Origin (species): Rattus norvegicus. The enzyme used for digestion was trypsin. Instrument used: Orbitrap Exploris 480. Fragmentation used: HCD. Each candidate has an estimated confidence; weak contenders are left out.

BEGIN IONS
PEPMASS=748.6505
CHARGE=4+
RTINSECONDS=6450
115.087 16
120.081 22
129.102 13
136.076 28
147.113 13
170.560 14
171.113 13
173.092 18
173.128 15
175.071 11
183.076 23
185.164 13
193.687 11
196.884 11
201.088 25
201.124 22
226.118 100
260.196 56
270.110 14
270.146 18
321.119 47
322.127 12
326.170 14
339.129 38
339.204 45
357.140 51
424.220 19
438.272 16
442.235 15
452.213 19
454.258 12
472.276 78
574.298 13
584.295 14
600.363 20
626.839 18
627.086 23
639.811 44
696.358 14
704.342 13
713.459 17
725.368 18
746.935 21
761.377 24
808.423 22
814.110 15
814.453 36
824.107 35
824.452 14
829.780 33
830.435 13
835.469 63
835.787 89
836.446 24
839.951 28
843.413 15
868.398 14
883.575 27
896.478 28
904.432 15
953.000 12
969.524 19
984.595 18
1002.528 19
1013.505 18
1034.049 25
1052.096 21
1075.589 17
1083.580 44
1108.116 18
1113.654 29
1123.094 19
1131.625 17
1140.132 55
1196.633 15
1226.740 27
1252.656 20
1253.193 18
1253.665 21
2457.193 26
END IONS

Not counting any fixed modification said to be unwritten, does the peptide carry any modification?
Yes, modified as follows: oxidation on M11.

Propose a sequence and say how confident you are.
EASSLPQLVEM[Oxidation]IADHQIETGLLKPDLK
Conf.: 0.99
Alternative assignments: n/a

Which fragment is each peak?
147.113	y1
260.196	y2
472.276	y4
600.363	y5
713.459	y6
883.575	y8
984.595	y9
1113.654	y10
1226.740	y11
969.524	y17^2
1034.049	y18^2
1083.580	y19^2
1140.132	y20^2
1252.656	y22^2
835.469	y22^3
201.088	b2
129.102	y1-H2O
454.258	y4-H2O
1108.116	y20-CH4SO^2
1131.625	y20-NH3^2
183.076	b2-H2O
270.110	b3-H2O
357.140	b4-H2O
808.423	b8-H2O
173.092	a2
326.170	int. PDL
339.204	int. LPQ
438.272	int. PQLV

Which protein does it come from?
Electrogenic sodium bicarbonate cotransporter 1 (Slc4a4, Q9JI66), residues 175 to 201.

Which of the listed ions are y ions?
y1, y2, y4, y5, y6, y8, y9, y10, y11, y17, y18, y19, y20 and y22.